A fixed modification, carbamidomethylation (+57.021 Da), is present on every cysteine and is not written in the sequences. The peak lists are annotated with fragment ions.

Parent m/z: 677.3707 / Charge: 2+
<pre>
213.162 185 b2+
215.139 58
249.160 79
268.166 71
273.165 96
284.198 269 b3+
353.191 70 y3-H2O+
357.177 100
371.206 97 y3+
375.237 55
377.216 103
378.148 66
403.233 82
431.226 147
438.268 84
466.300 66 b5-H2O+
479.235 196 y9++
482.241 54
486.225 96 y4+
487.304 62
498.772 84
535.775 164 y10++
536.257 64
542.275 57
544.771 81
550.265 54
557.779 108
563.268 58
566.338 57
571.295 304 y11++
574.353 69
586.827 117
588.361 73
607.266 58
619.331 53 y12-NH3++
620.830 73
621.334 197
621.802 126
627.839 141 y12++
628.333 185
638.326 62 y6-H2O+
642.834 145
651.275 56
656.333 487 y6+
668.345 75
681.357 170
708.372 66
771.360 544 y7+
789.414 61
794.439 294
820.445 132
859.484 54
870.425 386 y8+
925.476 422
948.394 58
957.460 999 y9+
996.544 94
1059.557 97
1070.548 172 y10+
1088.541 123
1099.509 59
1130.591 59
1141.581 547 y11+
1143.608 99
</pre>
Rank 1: VIALSVDGLDSHK (very strong)
Modified residues: none; Theoretical neutral mass: 1352.7300 Da; Mass error: -2.3 ppm; Intensity explained: 51%

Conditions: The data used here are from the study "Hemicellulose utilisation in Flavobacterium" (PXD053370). Origin (species): Flavobacterium sp. F52. Sample details: strain: DSM2064 (UW101); material: whole cells; medium: minimal A medium with xyloglucan. Enzyme used for proteolysis: trypsin. The mass spectrometer used for acquisition was Orbitrap Fusion.